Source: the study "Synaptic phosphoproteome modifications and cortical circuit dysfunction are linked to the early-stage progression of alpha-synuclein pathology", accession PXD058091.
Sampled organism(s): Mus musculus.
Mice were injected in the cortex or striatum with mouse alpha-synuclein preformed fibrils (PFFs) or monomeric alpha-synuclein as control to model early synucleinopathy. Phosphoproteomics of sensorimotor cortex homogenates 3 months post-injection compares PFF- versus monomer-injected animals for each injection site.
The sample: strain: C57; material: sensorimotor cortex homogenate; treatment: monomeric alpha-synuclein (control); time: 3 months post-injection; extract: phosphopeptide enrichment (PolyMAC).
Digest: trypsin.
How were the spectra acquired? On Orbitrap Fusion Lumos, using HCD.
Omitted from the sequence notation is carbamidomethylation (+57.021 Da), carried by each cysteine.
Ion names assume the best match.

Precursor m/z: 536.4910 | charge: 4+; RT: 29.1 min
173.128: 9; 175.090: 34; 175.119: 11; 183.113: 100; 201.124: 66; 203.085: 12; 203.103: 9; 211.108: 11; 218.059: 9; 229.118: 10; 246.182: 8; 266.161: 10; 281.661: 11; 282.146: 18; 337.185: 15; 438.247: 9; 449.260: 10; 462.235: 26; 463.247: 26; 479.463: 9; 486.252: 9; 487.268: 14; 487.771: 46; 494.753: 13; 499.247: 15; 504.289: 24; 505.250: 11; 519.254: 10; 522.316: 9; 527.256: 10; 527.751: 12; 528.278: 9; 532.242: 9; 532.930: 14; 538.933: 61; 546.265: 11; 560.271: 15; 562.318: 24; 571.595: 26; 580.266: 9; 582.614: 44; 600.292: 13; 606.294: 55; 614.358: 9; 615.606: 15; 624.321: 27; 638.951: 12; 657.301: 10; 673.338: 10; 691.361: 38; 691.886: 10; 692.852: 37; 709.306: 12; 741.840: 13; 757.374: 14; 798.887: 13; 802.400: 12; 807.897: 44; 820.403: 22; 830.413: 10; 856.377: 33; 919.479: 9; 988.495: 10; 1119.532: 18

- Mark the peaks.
  * 463.247 = y3
* 562.318 = y4
* 281.661 = y4^2+
* 691.361 = y5
* 820.403 = y6
* 919.479 = y7
* 741.840 = y11^2+
* 571.595 = y13^3+
* 638.951 = y15^3+
* 479.463 = y15^4+
* 229.118 = b2
* 532.242 = b5
* 673.338 = y5-H2O
* 802.400 = y6-H2O
* 988.495 = y8-H3PO4
* 494.753 = y8-H3PO4^2+
* 1119.532 = y9-H3PO4
* 560.271 = y9-H3PO4^2+
* 624.321 = y10-H3PO4^2+
* 692.852 = y11-H3PO4^2+
* 757.374 = y12-H3PO4^2+
* 807.897 = y13-H3PO4^2+
* 211.108 = b2-H2O
* 282.146 = b3-H2O
* 201.124 = a2

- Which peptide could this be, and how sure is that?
  1. EVAMTEHKMS(ph)VEEVCRK	0.99